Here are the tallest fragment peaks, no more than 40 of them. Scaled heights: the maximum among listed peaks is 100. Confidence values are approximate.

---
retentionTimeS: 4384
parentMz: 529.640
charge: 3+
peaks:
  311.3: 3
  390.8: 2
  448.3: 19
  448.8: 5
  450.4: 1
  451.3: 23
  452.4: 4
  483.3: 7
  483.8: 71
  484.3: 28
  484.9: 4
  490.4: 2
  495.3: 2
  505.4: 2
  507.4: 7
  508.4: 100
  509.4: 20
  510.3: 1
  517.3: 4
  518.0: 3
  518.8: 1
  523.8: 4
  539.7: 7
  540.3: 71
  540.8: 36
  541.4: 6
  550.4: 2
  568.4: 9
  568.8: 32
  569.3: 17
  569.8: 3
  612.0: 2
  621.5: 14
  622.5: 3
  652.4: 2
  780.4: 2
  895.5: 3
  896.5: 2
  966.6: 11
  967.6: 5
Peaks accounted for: 451.3 = y1, 508.4 = y2, 621.5 = y3, 311.3 = y3^2, 505.4 = b2, 652.4 = b3, 780.4 = b4, 390.8 = b4^2, 895.5 = b5, 448.3 = b5^2, 966.6 = b6, 483.8 = b6^2, 540.3 = b7^2, 568.8 = b8^2, 490.4 = y2-H2O, 452.4 = y1 isotope, 509.4 = y2 isotope, 622.5 = y3 isotope, 896.5 = b5 isotope, 967.6 = b6 isotope
Assignment: [TMTpro]-AEFQDALGK[TMTpro]
Chance of being right: 99%
Formula: C59[13C]14H117N13[15N]4O21
Calculated mass: 1585.8961 Da
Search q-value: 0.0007
Observed mass: 1585.898 Da

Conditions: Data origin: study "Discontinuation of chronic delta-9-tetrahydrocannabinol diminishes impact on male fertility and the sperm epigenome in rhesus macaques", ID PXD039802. The sample analysed here came from Macaca mulatta. The peptides result from digestion with trypsin. The instrument in this experiment was Orbitrap Fusion. Fragment masses are of low resolution, good to about 0.5 m/z.